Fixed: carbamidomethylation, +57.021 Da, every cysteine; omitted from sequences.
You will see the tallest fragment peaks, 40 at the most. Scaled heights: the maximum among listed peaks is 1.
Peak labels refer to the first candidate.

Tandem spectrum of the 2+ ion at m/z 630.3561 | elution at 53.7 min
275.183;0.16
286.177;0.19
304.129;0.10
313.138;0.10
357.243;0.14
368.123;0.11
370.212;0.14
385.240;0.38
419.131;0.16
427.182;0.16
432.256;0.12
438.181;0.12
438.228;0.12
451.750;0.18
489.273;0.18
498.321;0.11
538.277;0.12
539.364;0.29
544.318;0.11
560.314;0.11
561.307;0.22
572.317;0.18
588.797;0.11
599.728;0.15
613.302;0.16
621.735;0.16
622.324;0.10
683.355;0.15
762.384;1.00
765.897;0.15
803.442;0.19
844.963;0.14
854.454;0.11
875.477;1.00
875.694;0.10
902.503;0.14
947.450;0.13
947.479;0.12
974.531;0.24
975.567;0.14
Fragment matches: y4 at 432.256, y5 at 489.273, y6 at 560.314, y8 at 762.384, y9 at 875.477, y10 at 974.531, y11^2 at 544.318, b3 at 286.177, b4 at 385.240, b5 at 498.321
Sequence: TALVIMAAGIGSR
Probability correct: 99%
Mods: none | Chemical formula: C54H98N16O16S | Mass error: -7.2 ppm | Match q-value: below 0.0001 | Measured neutral mass: 1258.698 Da

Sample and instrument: The sample was digested using trypsin.